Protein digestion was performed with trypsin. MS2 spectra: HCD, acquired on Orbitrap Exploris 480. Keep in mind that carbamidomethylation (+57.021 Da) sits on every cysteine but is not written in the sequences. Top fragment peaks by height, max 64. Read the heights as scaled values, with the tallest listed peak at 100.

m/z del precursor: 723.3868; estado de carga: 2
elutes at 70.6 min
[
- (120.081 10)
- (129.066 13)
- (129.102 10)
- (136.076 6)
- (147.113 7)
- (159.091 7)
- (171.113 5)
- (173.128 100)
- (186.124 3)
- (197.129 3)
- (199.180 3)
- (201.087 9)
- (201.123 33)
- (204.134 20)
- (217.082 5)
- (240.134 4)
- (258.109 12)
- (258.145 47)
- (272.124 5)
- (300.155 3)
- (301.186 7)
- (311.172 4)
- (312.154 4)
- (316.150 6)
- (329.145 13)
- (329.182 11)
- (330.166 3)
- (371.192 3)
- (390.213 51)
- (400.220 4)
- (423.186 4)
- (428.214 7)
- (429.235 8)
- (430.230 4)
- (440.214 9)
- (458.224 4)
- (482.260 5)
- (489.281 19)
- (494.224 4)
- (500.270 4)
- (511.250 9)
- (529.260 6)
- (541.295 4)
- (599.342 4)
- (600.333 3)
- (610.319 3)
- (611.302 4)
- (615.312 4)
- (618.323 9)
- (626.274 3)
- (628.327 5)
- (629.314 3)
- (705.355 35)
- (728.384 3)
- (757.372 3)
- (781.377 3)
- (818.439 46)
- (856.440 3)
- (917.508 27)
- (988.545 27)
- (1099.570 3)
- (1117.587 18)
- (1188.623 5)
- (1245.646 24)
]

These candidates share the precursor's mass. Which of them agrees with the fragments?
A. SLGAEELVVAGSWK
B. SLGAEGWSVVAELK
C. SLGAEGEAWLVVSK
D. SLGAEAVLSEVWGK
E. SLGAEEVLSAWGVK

D

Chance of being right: 99%
Assignments: {"129.07": "int GA", "129.10": "y1-H2O+", "147.11": "y1+", "159.09": "W immonium", "171.11": "int LG", "173.13": "a2+", "186.12": "y2-H2O+", "201.09": "int AE", "201.12": "b2+", "204.13": "y2+", "217.08": "int SE", "240.13": "b3-H2O+", "258.11": "int GAE", "258.15": "b3+", "272.12": "int AEA", "300.16": "int EAV", "301.19": "a4+", "311.17": "b4-H2O+", "312.15": "int LSE-H2O", "316.15": "int SEV", "329.15": "int GAEA", "329.18": "b4+", "330.17": "int LSE", "371.19": "int LGAE", "390.21": "y3+", "429.24": "int VLSE", "430.23": "a5+", "440.21": "b5-H2O+", "458.22": "b5+", "489.28": "y4+", "511.25": "b6-H2O+", "529.26": "b6+", "600.33": "a7+", "610.32": "b7-H2O+", "618.32": "y5+", "628.33": "b7+", "705.36": "y6+", "818.44": "y7+", "917.51": "y8+", "988.55": "y9+", "1099.57": "y10-H2O+", "1117.59": "y10+", "1188.62": "y11+", "1245.65": "y12+"}